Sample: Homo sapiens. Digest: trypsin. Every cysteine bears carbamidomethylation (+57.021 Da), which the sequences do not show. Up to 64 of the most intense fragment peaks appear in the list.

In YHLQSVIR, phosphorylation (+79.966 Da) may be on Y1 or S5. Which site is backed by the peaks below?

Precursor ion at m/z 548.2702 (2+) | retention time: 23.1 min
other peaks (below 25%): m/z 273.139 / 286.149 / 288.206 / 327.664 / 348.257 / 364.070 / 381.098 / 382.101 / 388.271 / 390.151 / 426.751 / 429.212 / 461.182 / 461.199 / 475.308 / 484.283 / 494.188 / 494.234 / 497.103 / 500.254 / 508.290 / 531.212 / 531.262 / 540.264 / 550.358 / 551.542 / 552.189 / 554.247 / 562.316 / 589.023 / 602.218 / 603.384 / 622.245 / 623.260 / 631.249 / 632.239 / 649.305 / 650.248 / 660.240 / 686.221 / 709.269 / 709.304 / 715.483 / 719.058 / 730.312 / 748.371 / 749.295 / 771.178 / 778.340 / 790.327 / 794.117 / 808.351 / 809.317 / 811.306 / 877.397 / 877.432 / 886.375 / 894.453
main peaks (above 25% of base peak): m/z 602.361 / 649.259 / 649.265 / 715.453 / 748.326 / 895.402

The position is Y1, as in Y[Phospho]HLQSVIR. When tested against y7^2 at 426.751, y5 at 602.361 and y6 at 715.453, the placement at Y1 holds and the placement at S5 does not.

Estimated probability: 99%
Peaks accounted for: y2 at 288.206; b2 at 381.098; y7^2 at 426.751; b3 at 494.188; y5 at 602.361; b4 at 622.245; b5 at 709.269; y6 at 715.453; b6-H2O at 790.327; b6 at 808.351